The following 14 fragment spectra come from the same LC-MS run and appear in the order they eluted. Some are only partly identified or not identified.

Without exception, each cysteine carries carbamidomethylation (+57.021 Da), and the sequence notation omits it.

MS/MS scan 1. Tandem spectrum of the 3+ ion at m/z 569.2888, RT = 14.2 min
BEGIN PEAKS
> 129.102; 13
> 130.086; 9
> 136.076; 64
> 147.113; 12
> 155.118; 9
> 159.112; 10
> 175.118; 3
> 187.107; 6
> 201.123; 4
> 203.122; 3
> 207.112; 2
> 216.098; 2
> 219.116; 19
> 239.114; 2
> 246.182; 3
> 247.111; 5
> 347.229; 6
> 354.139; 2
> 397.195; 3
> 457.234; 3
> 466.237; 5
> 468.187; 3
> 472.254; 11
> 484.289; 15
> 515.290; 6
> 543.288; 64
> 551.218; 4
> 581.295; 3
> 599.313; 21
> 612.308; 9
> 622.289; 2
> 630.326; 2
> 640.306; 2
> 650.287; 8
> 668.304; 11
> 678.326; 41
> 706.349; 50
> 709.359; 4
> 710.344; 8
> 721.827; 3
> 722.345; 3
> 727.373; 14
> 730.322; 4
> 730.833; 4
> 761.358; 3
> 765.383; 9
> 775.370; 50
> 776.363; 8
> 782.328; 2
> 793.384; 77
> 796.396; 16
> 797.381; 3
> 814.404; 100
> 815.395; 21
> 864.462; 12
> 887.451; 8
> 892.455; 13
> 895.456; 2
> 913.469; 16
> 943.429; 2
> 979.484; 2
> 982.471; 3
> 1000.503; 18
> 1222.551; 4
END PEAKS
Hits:
1) DRTVAYSVSQDHTVK (0.99)
Peaks accounted for: 814.404 y7, 793.384 b7, 136.076 imm Y, 543.288 b5, 706.349 b6, 775.370 b7-18, 599.313 y5, 1000.503 y9, 796.396 y7-18, 913.469 y8, 484.289 y4, 727.373 y6, 892.455 b8, 129.102 y1-18, 147.113 y1, 864.462 a8, 472.254 b4, 159.112 SV-28 internal, 130.086 y1-17, 765.383 a7, 776.363 b7-17, 710.344 y6-17, 187.107 SV internal, 515.290 a5, 347.229 y3, 730.833 b13^2, 1222.551 b11, 709.359 y6-18, 201.123 TV internal, 581.295 y5-18, 457.234 y8^2, 246.182 y2, 797.381 y7-17, 721.827 b13-18^2, 468.187 SQDH internal, 397.195 b7^2, 216.098 SQ internal, 895.456 y8-18, 979.484 b9, 239.114 HT internal, 354.139 DHT internal

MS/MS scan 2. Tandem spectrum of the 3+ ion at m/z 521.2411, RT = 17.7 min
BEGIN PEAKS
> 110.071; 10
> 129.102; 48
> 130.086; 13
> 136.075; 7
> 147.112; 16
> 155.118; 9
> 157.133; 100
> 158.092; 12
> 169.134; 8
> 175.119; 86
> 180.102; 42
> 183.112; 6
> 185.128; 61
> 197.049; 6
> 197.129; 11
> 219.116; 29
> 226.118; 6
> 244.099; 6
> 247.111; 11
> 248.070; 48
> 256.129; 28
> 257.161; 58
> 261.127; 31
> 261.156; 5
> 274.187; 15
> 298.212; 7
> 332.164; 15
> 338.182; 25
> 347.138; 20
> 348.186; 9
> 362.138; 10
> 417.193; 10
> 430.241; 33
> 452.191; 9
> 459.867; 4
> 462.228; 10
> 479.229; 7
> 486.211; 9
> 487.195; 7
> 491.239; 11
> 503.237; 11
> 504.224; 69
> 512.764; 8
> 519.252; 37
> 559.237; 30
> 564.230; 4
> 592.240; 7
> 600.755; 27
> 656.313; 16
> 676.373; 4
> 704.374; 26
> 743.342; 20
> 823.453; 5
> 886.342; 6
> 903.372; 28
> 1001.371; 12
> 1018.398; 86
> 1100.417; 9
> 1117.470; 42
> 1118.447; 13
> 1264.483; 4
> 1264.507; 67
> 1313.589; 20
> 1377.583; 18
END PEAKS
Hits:
1) LAIM[+15.9949]VDCSHGNSNK (0.99)
Peaks accounted for: 157.133 a2, 1018.398 y9, 1264.507 y11, 185.128 b2, 129.102 y1-18, 248.070 CS internal, 1117.470 y10, 519.252 y5, 261.127 IM[+15.9949] internal, 559.237 y10^2, 219.116 M[+15.9949]V-28 internal, 903.372 y8, 743.342 y7, 1313.589 y12-64, 1377.583 y12, 656.313 y6, 147.112 y1, 332.164 AIM[+15.9949] internal, 130.086 y1-17, 1001.371 y9-17, 247.111 M[+15.9949]V internal, 362.138 M[+15.9949]VD internal, 462.228 y4, 110.071 imm H, 348.186 y3, 452.191 y8^2, 298.212 b3, 886.342 y8-17, 261.156 y2, 459.867 y12^3

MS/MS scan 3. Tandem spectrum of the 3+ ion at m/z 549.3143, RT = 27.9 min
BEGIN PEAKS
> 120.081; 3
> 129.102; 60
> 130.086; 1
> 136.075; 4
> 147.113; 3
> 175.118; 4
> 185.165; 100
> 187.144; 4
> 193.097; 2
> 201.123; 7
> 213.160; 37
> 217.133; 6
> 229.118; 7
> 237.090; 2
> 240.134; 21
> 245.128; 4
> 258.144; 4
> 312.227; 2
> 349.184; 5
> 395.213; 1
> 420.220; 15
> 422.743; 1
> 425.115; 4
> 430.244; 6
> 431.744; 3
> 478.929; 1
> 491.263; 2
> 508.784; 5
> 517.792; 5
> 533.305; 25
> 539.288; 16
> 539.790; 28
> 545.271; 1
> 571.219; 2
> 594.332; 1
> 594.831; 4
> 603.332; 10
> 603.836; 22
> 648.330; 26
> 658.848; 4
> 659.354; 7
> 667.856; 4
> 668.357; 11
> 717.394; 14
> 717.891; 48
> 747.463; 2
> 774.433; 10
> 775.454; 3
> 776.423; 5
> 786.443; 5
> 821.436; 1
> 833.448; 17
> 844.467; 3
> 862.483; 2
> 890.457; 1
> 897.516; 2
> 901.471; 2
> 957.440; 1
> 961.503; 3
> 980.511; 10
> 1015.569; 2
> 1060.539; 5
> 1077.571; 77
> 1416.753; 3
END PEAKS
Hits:
1) VIVEKPFGKDLASSR (0.99)
Peaks accounted for: 185.165 a2, 1077.571 y10, 213.160 b2, 648.330 y6, 533.305 y5, 240.134 EK-18 internal, 833.448 y8, 539.288 y10^2, 420.220 y4, 717.394 y13^2, 603.332 y11^2, 980.511 y9, 201.123 VE-28 internal, 229.118 VE internal, 430.244 KPFG internal, 776.423 y7, 1060.539 y10-17, 349.184 y3, 245.128 y2-17, 175.118 y1, 667.856 y12^2, 258.144 EK internal, 658.848 y12-18^2, 120.081 imm F, 1416.753 y13-17, 312.227 b3, 594.332 y11-18^2, 545.271 PFGKD internal

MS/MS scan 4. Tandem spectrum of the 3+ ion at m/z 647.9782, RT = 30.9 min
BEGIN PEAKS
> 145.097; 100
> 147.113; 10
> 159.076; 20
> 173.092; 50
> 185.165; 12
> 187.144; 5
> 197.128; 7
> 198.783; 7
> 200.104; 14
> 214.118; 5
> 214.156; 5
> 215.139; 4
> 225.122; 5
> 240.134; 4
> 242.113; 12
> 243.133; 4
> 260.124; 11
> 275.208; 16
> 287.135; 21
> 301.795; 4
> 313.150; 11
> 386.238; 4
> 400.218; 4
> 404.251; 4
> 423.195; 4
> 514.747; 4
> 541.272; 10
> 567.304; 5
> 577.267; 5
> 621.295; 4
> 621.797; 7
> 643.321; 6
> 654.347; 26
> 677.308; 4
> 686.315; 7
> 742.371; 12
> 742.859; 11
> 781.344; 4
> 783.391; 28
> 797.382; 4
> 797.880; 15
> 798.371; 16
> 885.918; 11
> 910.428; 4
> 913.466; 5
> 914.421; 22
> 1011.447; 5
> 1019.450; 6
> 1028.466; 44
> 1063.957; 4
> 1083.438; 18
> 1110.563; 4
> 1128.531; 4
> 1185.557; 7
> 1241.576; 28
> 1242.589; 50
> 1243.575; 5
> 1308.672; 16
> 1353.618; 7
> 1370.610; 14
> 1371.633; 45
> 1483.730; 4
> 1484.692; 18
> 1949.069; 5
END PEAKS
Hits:
1) TASAQLEGGVNMESYEKK (0.99)
Peaks accounted for: 145.097 a2, 173.092 b2, 1028.466 y8, 1241.576 y11, 783.391 y6, 654.347 y5, 914.421 y7, 287.135 SAQ internal, 159.076 AS internal, 798.371 b9-17, 275.208 y2, 797.880 y14-17^2, 1370.610 y12, 200.104 AQ internal, 742.371 y13^2, 242.113 b3-18, 260.124 b3, 313.150 b4-18, 147.113 y1, 1353.618 y12-17, 225.122 LE-18 internal, 1011.447 y8-17, 567.304 y4, 214.118 VN internal, 797.382 b9-18, 1483.730 y13, 386.238 y3-18, 215.139 LE-28 internal, 404.251 y3, 677.308 y12-17^2, 400.218 SAQL internal, 243.133 LE internal, 514.747 y8^2, 621.295 y11^2

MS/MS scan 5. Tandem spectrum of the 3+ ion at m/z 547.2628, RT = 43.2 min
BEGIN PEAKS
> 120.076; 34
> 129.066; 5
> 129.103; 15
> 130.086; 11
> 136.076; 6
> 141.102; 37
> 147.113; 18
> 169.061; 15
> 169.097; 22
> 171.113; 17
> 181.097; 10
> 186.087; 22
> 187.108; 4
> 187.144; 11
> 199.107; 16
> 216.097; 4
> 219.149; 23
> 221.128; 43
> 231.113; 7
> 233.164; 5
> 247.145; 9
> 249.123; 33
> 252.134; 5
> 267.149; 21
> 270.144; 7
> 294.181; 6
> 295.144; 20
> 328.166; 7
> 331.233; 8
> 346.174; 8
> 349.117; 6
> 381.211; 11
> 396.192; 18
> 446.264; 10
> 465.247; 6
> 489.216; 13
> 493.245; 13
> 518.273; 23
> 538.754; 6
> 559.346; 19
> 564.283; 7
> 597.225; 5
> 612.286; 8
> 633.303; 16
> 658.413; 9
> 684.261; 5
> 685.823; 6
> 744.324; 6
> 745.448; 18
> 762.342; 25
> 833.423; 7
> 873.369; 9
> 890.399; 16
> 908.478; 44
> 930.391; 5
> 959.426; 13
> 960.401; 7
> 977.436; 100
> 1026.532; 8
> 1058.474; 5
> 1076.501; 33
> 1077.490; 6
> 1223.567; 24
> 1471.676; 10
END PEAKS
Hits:
1) APTFFVSQEDHSFK (0.99)
Peaks accounted for: 977.436 y8, 221.128 TF-28 internal, 141.102 a2, 1076.501 y9, 249.123 TF internal, 762.342 y6, 1223.567 y10, 219.149 FV-28 internal, 518.273 y4, 169.097 b2, 267.149 FF-28 internal, 295.144 FF internal, 396.192 TFF internal, 147.113 y1, 171.113 PT-28 internal, 890.399 y7, 633.303 y5, 199.107 PT internal, 129.103 y1-18, 489.216 y8^2, 959.426 y8-18, 493.245 PTFF internal, 381.211 y3, 130.086 y1-17, 1471.676 y12, 181.097 PT-18 internal, 873.369 y7-17, 247.145 FV internal, 612.286 y10^2, 346.174 PTF internal, 270.144 b3, 328.166 PTF-18 internal, 960.401 y8-17, 231.113 TF-18 internal, 564.283 b5, 744.324 y6-18, 685.823 y11^2, 538.754 y9^2, 294.181 y2, 252.134 b3-18, 187.108 VS internal, 216.097 SQ internal

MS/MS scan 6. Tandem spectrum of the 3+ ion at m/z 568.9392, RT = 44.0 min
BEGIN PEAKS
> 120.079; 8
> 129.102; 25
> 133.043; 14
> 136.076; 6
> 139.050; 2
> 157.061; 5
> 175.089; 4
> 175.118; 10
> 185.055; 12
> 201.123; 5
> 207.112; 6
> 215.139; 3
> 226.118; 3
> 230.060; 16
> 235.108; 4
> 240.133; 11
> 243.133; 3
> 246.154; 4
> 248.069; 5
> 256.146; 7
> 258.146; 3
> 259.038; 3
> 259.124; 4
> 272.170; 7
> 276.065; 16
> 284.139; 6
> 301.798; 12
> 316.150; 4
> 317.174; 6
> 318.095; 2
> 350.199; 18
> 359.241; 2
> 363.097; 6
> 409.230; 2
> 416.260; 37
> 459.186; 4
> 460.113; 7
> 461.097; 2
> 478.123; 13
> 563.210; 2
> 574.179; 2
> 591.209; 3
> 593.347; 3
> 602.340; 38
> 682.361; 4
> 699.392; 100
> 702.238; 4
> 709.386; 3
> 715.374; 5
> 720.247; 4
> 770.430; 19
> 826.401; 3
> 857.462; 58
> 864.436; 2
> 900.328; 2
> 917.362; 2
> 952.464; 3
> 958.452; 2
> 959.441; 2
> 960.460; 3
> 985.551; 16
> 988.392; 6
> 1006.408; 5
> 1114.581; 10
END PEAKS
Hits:
1) CDSDIEKSAPWGLAR (0.99)
Peaks accounted for: 699.392 y6, 857.462 y8, 602.340 y5, 416.260 y4, 770.430 y7, 350.199 y6^2, 276.065 b2, 985.551 y9, 133.043 a1, 478.123 b4, 240.133 EK-18 internal, 175.118 y1, 460.113 b4-18, 256.146 PW-28 internal, 363.097 b3, 988.392 b9-18, 284.139 PW internal, 715.374 y13^2, 248.069 a2, 1006.408 b9, 702.238 b6-18, 720.247 b6, 316.150 SDI internal, 682.361 y6-17, 459.186 b8-18^2, 246.154 y2, 243.133 IE internal, 591.209 b5, 215.139 IE-28 internal, 258.146 EK internal, 318.095 DSD internal, 359.241 y3, 917.362 b8-18, 563.210 a5

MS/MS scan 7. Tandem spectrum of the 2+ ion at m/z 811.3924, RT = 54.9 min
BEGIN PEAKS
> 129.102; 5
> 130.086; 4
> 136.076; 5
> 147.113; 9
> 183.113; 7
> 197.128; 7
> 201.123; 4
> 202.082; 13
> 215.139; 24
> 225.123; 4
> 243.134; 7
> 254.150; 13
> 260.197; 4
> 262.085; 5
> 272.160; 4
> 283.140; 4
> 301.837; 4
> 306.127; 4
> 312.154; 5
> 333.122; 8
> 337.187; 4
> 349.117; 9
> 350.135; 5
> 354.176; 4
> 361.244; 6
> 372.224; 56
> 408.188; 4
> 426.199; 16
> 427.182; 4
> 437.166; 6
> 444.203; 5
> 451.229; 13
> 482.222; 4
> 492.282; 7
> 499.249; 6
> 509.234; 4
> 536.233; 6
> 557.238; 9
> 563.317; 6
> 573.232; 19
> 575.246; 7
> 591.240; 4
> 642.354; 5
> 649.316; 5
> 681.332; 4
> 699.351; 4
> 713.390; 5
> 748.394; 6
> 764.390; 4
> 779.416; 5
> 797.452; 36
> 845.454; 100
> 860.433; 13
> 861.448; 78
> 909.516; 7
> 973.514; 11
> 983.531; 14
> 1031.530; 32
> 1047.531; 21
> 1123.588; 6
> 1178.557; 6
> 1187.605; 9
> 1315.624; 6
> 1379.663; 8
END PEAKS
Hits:
1) EISNM[+15.9949]WPGQAMTLK (0.95)
Peaks accounted for: 845.454 y8, 1031.530 y9, 215.139 a2, 573.232 b5-18, 426.199 b4-18, 349.117 SNM[+15.9949] internal, 147.113 y1, 1379.663 y12, 492.282 y4, 243.134 b2, 361.244 y3, 563.317 y5, 748.394 y7, 1178.557 y10, 129.102 y1-18, 312.154 b3-18, 444.203 b4, 354.176 PGQA internal, 260.197 y2, 427.182 b4-17, 130.086 y1-17, 283.140 PGQ internal, 591.240 b5, 681.332 y12-18^2, 225.123 b2-18

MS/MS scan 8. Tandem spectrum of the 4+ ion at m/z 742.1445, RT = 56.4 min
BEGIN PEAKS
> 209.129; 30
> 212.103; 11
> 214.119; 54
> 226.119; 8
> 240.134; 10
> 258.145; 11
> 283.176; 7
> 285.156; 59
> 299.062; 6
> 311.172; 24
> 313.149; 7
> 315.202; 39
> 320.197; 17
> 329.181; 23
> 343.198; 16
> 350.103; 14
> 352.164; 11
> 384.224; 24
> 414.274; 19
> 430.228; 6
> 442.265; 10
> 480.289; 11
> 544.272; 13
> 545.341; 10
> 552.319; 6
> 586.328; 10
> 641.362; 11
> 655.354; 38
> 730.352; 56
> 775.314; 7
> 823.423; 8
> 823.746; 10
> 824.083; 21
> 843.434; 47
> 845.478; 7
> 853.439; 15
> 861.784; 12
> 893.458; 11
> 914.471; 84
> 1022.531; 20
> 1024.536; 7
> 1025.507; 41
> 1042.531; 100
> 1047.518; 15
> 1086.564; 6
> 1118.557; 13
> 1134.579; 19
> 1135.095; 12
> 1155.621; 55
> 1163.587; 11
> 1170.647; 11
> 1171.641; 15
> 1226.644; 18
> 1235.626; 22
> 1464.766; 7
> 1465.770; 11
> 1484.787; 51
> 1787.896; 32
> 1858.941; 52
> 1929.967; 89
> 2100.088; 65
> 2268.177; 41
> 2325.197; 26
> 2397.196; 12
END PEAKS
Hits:
1) NVAVIGSGPAGLAAADQLNKAGHSVTVYER (0.90)
Peaks accounted for: 1929.967 y18, 2100.088 y20, 285.156 b3, 214.119 b2, 1858.941 y17, 2268.177 y22, 1787.896 y16, 2325.197 y23, 384.224 b4, 824.083 y25^3 M+1, 1134.579 y22^2, 1047.518 y9, 853.439 y7, 1118.557 y10, 641.362 b7, 480.289 b5-17, 258.145 IGS internal, 240.134 IGS-18 internal, 823.746 y25^3, 226.119 GPA internal, 313.149 SGPA internal

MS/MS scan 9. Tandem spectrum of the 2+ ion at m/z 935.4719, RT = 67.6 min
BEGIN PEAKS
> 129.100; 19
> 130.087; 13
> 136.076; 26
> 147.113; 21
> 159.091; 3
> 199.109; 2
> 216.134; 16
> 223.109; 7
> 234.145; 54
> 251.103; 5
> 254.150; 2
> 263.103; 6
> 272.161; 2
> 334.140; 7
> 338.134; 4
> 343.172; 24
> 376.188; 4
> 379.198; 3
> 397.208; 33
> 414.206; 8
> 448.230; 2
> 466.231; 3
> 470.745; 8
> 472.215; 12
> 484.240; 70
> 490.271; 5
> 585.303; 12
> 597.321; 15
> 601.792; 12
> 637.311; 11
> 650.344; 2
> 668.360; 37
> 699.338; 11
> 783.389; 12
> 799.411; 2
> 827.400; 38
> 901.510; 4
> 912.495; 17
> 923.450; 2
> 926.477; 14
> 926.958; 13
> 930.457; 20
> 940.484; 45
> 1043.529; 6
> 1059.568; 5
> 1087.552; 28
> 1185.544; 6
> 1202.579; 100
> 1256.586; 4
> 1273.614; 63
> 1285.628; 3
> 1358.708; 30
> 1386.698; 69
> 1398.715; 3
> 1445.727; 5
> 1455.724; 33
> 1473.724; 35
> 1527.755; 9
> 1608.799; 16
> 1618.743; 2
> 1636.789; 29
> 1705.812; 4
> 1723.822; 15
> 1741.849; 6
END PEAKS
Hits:
1) RADEINQIFDAISYSK (0.99)
Peaks accounted for: 1202.579 b10, 484.240 y4, 1386.698 b12, 1273.614 b11, 234.145 y2, 940.484 b8, 827.400 b7, 668.360 y6, 1473.724 b13, 397.208 y3, 1455.724 b13-18, 1358.708 a12, 1636.789 b14, 1087.552 b9, 136.076 imm Y, 343.172 b3, 147.113 y1, 930.457 y8, 129.100 y1-18, 216.134 y2-18, 1608.799 a14, 1723.822 b15, 597.321 y5, 130.087 y1-17, 926.958 prec-17^2, 472.215 b4, 783.389 y7, 601.792 b10^2, 585.303 b5, 699.338 b6, 637.311 b11^2, 1527.755 y13, 470.745 b8^2, 334.140 FDA internal, 223.109 SY-28 internal, 1185.544 b10-17, 263.103 FD internal, 1043.529 y9, 251.103 SY internal, 1445.727 a13, 1705.812 b15-18, 376.188 IFD internal, 1256.586 b11-17, 338.134 SYS internal, 466.231 y4-18, 1398.715 y12, 1285.628 y11, 379.198 y3-18, 650.344 y6-18, 272.161 AIS internal, 923.450 b8-17, 254.150 AIS-18 internal

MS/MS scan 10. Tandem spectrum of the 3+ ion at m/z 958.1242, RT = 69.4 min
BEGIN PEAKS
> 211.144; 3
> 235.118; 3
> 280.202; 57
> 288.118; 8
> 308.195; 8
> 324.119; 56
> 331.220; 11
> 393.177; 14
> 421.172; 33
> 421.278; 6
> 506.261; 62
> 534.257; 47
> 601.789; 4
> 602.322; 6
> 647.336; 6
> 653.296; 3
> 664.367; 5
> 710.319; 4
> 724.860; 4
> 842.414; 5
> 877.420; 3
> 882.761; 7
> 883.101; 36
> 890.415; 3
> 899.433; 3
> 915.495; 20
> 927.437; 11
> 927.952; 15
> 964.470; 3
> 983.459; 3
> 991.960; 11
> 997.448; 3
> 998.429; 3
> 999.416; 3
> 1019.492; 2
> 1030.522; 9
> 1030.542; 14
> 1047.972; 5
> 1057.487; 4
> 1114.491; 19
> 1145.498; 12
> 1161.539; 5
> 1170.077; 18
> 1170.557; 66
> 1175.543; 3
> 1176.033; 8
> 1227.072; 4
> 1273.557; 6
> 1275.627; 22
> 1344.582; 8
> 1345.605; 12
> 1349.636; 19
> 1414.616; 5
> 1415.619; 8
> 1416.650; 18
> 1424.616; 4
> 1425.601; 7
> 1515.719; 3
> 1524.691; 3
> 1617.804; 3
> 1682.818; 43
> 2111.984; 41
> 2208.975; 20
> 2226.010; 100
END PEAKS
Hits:
1) [-17.0265]-QDPPILNEEGNPHVFGDDIAEAAERR (0.99)
Peaks accounted for: 2226.010 y20, 506.261 a5, 324.119 b3, 534.257 b5, 1682.818 y15, 2111.984 y19, 421.172 b4, 915.495 y8, 2208.975 y20-17, 1349.636 y12, 1170.077 y21^2, 393.177 a4, 991.960 y18^2, 331.220 y2, 927.437 y17^2, 1030.522 y9, 308.195 PPI internal, 882.761 y24^3, 647.336 b6, 421.278 PPIL internal, 1161.539 y21-17^2, 664.367 PPILNE internal, 1047.972 y19-17^2, 724.860 y13^2, 601.789 y11^2, 1424.616 b13, 890.415 b8, 235.118 PH internal, 983.459 y18-17^2, 211.144 PI internal

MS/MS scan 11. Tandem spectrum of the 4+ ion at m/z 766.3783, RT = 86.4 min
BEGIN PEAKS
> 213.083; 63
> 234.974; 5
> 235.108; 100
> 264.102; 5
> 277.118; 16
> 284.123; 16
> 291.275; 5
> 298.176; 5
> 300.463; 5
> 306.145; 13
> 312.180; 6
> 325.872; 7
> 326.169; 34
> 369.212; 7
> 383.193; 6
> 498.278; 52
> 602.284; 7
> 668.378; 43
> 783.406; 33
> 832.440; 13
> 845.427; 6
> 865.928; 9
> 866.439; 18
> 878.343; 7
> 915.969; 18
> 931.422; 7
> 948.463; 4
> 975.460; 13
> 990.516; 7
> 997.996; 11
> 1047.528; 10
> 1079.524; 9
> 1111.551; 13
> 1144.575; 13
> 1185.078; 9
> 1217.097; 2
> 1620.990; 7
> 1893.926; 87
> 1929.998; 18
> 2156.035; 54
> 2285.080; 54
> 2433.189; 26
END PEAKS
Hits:
1) AYAPDIFEYVYFARPDTIM[+15.9949]DGISVHR (0.90)
Peaks accounted for: 235.108 b2, 1893.926 y16, 2156.035 y18, 2285.080 y19, 498.278 y4, 668.378 y6, 326.169 PDI internal, 783.406 y7, 277.118 FE internal, 284.123 APD internal, 1144.575 y10, 306.145 b3, 865.928 y15^2, 602.284 PDIFE internal, 312.180 y2

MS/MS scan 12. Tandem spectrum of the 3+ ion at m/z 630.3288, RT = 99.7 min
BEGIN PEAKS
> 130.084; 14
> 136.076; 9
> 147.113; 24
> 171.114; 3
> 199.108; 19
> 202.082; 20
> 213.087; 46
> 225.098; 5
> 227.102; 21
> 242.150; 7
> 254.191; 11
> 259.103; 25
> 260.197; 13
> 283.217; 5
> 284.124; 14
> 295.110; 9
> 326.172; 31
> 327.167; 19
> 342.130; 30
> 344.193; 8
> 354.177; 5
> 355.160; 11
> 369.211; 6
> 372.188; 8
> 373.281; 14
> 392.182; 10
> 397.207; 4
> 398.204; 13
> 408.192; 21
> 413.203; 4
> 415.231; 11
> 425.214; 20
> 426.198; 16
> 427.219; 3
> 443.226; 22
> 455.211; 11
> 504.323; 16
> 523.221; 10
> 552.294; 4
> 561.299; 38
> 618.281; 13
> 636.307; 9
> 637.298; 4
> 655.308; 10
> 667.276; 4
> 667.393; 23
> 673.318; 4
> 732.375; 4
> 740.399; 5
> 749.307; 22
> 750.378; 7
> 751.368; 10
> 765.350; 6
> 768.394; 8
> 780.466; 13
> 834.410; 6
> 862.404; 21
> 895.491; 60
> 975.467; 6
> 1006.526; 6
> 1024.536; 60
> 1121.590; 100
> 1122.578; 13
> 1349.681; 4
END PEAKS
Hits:
1) SNGLAPDLPEDLYMLIK (0.99)
Peaks accounted for: 1121.590 y9, 895.491 y7, 1024.536 y8, 213.087 PD internal, 561.299 y9^2, 326.172 PDL internal, 342.130 PED internal, 259.103 b3, 147.113 y1, 667.393 y5, 443.226 b5, 408.192 LYM internal, 227.102 PE internal, 202.082 b2, 425.214 b5-18, 199.108 PE-28 internal, 426.198 b5-17, 504.323 y4, 284.124 APD internal, 130.084 y1-17, 373.281 y3, 780.466 y6, 260.197 y2, 618.281 PEDLY internal, 455.211 DLPE internal, 415.231 a5, 355.160 b4-17, 523.221 DLYM internal, 751.368 b8-17, 655.308 b7, 392.182 DLY internal, 136.076 imm Y, 295.110 YM internal, 344.193 a4, 768.394 b8, 372.188 b4, 242.150 GLA internal, 750.378 b8-18, 1006.526 y8-18, 740.399 a8, 354.177 b4-18, 637.298 b7-18, 397.207 LAPD internal, 552.294 y9-18^2, 171.114 GL internal

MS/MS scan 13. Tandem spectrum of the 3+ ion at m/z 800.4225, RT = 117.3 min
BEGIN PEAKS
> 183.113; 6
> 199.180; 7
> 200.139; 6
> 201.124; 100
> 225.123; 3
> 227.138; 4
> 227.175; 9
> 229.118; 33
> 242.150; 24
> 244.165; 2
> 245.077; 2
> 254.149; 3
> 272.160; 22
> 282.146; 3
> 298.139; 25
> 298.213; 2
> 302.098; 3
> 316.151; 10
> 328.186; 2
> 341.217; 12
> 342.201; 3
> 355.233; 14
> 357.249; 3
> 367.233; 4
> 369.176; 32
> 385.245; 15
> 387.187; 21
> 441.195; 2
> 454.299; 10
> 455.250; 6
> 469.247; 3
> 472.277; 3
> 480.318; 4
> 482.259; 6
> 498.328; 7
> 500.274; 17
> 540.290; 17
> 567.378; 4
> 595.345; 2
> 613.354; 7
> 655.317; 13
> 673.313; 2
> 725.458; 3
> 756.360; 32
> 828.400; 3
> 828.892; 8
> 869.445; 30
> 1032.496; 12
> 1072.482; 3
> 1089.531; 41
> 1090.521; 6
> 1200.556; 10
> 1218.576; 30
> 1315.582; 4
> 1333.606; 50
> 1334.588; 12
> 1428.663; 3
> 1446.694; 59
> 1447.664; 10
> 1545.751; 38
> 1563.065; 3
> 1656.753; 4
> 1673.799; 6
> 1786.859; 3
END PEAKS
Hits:
1) DISALLLQVLDEGYLTDAQGHK (0.99)
Peaks accounted for: 201.124 a2, 1446.694 y13, 1333.606 y12, 1089.531 y10, 1545.751 y14, 229.118 b2, 756.360 y7, 369.176 b4-18, 869.445 y8, 1218.576 y11, 298.139 b3-18, 242.150 LQ internal, 272.160 ISA internal, 387.187 b4, 500.274 b5, 540.290 y5, 385.245 ISAL internal, 355.233 LLQ internal, 655.317 y6, 341.217 LQV internal, 1032.496 y9, 316.151 b3, 1200.556 y11-18, 454.299 LLQV internal, 227.175 LL internal, 828.892 y15-17^2, 613.354 b6, 199.180 LL-28 internal, 1673.799 y15, 482.259 b5-18, 1315.582 y12-18, 1428.663 y13-18, 828.400 y15-18^2, 469.247 y4, 302.098 DEG internal, 254.149 ISA-18 internal, 472.277 a5, 298.213 ALL internal, 595.345 b6-18, 328.186 VLD internal, 245.077 DE internal

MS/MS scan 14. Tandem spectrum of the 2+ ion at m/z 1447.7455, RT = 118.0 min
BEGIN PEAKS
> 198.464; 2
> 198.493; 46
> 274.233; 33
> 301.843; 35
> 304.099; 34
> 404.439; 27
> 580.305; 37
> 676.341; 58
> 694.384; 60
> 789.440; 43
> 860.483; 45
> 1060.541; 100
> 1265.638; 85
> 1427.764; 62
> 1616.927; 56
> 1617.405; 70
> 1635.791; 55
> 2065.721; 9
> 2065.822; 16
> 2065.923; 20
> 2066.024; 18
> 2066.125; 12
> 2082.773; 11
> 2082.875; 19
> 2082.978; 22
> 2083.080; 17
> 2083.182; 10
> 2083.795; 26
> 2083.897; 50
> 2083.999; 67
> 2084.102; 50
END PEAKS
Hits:
1) LLAQGGTAVGTGINTFEGFAEAIAEEVTK (0.60)
Peaks accounted for: 1060.541 y10, 2083.999 y20, 694.384 b8-18, 676.341 y6, 860.483 y8, 789.440 y7, 2066.024 y20-18

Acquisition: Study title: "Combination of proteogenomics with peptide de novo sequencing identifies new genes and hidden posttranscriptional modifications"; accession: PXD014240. organism=Sordaria macrospora. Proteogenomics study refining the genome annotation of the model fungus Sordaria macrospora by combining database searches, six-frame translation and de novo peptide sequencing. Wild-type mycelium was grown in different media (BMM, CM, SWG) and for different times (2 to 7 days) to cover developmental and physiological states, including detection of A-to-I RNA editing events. Sample conditions: strain: R19027 (wild type); genotype: wild type; genome: PRJNA391581; material: mycelium; time: 7 days; medium: BMM liquid medium; method: trypsin digestion, pH 8. For digestion, trypsin was used.